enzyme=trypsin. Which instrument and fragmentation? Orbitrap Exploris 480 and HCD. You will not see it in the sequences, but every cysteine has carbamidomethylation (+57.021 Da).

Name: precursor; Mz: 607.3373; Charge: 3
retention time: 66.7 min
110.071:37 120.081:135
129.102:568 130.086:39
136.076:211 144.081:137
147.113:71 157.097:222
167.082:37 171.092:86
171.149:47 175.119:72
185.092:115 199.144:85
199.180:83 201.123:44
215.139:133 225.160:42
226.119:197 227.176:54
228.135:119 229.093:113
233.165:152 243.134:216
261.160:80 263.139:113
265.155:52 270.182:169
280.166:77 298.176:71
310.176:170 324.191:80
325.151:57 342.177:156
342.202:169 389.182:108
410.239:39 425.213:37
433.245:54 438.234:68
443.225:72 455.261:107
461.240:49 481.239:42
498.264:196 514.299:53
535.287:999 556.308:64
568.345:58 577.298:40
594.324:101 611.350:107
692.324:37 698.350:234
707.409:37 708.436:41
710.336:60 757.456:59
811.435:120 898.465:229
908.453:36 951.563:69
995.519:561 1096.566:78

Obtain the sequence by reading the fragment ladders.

Neutral mass 1818.990 Da (precursor m/z 607.3373, 3+).

The y-ion series, read from the C-terminus, with a start of 19.018 (water plus a proton):
y1 147.113: +128.095 = K
y2 310.176: +163.063 = Y
y3 438.234: +128.058 = Q
y4 535.287: +97.053 = P
y5 698.350: +163.063 = Y
y6 811.435: +113.085 = L/I
y7 898.465: +87.030 = S
y8 995.519: +97.054 = P
y9 1096.566: +101.047 = T
What remains between the final y ion and the whole peptide (MH+)? 723.43 = a gap, left open

b ladder, starting at 1.007 for a proton, read from the N-terminus:
b(n) 157.097: +156.090 = a gap (could be R, or G + V, in either order)
b(n) 270.182: +113.085 = L/I
b(n) 611.350: +341.168 = a gap, left open

b 611.350 plus y 1096.566 differs from the neutral mass plus two protons by 113.09 = L/I

So far the sequence reads [gap 156.090]L[gap 341.168]LTPSLYPQYK, with masses in place of the unread parts. L = Leu or Ile.

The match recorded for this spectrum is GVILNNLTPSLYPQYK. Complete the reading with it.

Gap 156.090 -> GV (156.090)
Gap 341.168 -> LNN (341.170)
Calculated mass 1818.988 Da; observed 1818.990 Da.

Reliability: 99%
Fragment matches: 129.102 is a2, 130.086 is y1-NH3, 136.076 is Y immonium, 147.113 is y1, 157.097 is b2, 167.082 is PS-H2O internal, 185.092 is PS internal, 199.180 is IL-CO internal, 201.123 is SL internal, 215.139 is LT internal, 226.119 is PQ internal, 227.176 is IL internal, 228.135 is LN internal, 229.093 is NN internal, 270.182 is b3, 280.166 is PSL-H2O internal, 298.176 is PSL internal, 310.176 is y2, 342.177 is LNN internal, 389.182 is YPQ internal, 438.234 is y3, 443.225 is NNLT internal, 455.261 is ILNN internal, 461.240 is PSLY internal, 498.264 is y8 2+, 535.287 is y4, 594.324 is b6-NH3, 611.350 is b6, 698.350 is y5, 707.409 is b7-NH3, 811.435 is y6, 898.465 is y7, 995.519 is y8, 1096.566 is y9